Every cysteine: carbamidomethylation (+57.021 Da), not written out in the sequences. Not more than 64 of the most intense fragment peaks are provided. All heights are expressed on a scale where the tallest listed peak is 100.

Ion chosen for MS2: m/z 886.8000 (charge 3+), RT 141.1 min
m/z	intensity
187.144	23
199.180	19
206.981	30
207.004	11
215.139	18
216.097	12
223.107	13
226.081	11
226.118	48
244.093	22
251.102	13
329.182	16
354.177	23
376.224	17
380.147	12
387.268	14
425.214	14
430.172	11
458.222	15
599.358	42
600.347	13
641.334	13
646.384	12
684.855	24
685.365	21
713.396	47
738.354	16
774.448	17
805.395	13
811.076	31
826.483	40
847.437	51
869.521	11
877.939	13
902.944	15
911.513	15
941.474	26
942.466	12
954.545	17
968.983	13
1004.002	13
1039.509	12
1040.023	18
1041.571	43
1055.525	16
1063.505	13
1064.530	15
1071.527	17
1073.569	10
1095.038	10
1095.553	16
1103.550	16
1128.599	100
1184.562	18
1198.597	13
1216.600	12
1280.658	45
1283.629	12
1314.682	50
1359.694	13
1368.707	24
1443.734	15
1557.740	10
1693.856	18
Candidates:
#1 LLPQQAANQPLDSPLCHQASLLSR as its M+1 isotope (75%)
#2 LLPQ[Deamidated]QAANQPLDSPLCHQASLLSR (10%)
Either deamidation, or the instrument picked a heavier isotope.
Protein: Telomerase protein component 1 (TEP1, Q99973); Position in protein: 1623-1646; Protein's organism: Homo sapiens
Labelled peaks (best match): 199.180 [a2], 354.177 [int. PQQ], 425.214 [int. PQQA], 641.334 [y11++], 646.384 [y6], 684.855 [y12++], 774.448 [y7], 811.076 [y22+++], 847.437 [y15++], 902.944 [y16-NH3++], 911.513 [y8], 942.466 [b17++], 1004.002 [y18++], 1039.509 [y19++], 1071.527 [y9], 1095.038 [y20-NH3++], 1103.550 [y20++], 1198.597 [b22++], 1359.694 [b13-NH3], 1368.707 [y12], 1693.856 [y15]

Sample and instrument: Sample origin: Homo sapiens. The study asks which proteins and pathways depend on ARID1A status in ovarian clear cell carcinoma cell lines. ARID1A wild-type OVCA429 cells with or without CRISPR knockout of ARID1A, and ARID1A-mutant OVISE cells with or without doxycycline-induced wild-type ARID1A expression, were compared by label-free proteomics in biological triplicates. Recorded for this sample: strain: OVISE; material: cultured cells; genotype: ARID1A mutant with tet-inducible wild-type ARID1A; treatment: doxycycline (ARID1A induction); dose: 1 µg/ml; time: 96 h; medium: RPMI 1640 with 10% fetal calf serum. Protein digestion was performed with trypsin. Fragmentation was carried out by HCD.